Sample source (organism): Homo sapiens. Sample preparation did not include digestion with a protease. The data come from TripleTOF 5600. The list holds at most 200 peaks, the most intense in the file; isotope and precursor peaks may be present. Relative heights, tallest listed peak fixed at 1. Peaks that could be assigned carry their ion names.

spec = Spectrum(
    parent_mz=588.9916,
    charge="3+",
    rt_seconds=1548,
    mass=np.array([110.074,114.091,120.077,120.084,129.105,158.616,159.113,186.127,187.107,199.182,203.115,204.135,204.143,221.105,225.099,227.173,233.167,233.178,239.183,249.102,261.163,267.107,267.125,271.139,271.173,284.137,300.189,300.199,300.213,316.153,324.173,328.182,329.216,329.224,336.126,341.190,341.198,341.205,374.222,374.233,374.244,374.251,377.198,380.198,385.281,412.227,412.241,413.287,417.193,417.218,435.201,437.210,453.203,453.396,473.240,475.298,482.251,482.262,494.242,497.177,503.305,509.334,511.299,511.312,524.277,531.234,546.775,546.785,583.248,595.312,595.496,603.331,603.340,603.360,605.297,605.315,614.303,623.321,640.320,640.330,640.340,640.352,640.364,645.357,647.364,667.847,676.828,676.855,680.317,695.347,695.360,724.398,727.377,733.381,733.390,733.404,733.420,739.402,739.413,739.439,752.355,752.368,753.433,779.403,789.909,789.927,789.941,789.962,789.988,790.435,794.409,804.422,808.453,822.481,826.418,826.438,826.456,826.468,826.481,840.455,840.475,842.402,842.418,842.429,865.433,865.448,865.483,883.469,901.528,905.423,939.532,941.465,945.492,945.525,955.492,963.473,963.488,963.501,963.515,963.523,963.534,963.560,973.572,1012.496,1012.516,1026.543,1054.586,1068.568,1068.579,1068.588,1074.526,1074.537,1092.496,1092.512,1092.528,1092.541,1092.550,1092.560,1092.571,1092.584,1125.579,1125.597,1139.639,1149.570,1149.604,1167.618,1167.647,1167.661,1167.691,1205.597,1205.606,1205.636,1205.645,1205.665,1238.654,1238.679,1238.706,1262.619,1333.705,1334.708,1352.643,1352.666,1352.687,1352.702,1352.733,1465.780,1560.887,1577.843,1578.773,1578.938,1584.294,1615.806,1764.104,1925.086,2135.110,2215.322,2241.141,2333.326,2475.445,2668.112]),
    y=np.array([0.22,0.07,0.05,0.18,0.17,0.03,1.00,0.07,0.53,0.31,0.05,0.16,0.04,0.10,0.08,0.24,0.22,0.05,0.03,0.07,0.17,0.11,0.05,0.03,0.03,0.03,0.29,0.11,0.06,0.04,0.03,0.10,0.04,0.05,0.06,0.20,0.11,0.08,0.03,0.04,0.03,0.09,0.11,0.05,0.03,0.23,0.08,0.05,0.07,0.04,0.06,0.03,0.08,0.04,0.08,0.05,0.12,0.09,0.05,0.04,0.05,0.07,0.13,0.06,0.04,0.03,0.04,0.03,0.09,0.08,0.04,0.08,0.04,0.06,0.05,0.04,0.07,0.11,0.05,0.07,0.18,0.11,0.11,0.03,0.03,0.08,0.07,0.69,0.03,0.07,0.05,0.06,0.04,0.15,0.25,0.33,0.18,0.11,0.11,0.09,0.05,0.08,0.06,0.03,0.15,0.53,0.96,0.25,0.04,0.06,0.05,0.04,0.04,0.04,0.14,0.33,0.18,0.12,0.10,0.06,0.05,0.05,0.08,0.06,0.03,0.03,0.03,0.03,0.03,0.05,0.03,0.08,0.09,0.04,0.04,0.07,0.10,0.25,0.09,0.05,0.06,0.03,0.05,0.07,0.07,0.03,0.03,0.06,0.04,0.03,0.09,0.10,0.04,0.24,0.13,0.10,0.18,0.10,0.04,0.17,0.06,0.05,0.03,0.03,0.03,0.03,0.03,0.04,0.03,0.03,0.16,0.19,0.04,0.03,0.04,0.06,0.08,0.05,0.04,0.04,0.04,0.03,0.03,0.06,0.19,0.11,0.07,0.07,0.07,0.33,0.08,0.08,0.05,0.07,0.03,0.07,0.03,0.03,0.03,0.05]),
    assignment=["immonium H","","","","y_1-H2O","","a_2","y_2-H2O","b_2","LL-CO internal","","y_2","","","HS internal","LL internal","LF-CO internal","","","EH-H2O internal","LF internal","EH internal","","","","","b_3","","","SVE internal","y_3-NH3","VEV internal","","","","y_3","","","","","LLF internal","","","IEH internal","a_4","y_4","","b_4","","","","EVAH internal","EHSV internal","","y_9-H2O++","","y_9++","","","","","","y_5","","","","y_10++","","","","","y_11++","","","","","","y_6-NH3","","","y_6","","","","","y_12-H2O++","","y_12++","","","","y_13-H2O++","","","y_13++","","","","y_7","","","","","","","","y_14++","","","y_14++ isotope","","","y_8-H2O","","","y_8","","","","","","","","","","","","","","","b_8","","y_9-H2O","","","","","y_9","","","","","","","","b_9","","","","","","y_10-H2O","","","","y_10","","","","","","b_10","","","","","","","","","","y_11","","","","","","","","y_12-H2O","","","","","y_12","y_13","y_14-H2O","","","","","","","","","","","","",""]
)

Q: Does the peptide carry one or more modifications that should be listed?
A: Nope.

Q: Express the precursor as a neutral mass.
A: Applying (m/z − 1.00728) × 3 yields 1763.953 Da.

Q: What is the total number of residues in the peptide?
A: It contains 16 residues.

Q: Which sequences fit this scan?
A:
1. SVLLFIEHSVEVAHGK (almost certain, 99%)

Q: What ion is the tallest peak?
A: The ion a_2 gives the peak at m/z 159.113; it corresponds to the first 2 residues (SV), charge 1+, minus CO.

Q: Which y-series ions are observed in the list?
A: y2, y3, y4, y5, y6, y7, y8, y9, y10, y11, y12, y13 and y14.

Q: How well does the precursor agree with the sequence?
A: The deviation from the calculated m/z of 588.9929 is -2.3 ppm.

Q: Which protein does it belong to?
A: Lysosomal-associated transmembrane protein 5 (LAPTM5, Q13571), residues 32 to 47.